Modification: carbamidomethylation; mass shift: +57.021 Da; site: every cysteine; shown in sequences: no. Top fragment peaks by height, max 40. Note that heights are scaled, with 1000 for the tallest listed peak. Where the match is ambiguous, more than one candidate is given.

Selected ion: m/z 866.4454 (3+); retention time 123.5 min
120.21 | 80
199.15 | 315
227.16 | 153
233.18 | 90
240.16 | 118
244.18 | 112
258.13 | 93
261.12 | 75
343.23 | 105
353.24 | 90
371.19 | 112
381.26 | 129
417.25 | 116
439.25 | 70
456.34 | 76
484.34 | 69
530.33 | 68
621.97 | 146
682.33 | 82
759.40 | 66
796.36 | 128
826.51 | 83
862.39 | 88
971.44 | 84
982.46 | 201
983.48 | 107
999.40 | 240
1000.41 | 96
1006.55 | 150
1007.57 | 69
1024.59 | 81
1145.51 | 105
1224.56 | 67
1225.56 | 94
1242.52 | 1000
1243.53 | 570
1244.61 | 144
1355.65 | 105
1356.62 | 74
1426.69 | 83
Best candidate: ILGSLINDPTFALPYWNWDHPK (very high, 99%)
Calculated mass: 2596.3114 Da
Mass error: +1.1 ppm
Matched intensity: 74%
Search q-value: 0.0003
Order not shown by the fragments: G3-S4, I6-D8, P9-T10, W18-D19, P21-K22
Explained peaks: y2 at 244.18; y3 at 381.26; y5 at 682.33; y6 at 796.36; y7 at 982.46; y8 at 1145.51; y9 at 1242.52; y10 at 1355.65; y11 at 1426.69; b2 at 227.16; b4 at 371.19; b5 at 484.34; b8 at 826.51; b10 at 1024.59; y9-NH3 at 1225.56; b4-H2O at 353.24; b10-H2O at 1006.55; a2 at 199.15; a4 at 343.23; a5 at 456.34; b12²⁺ or y9²⁺ at 621.97; immonium F at 120.21; y7 13C at 983.48; y9 13C at 1243.53; y10 13C at 1356.62

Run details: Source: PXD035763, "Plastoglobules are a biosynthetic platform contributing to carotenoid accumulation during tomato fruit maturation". Organism: Solanum lycopersicum. The peptides result from digestion with trypsin. Measurements were performed with Orbitrap Exploris 480 as the instrument. The fragment scans are low resolution (about ±0.5 m/z).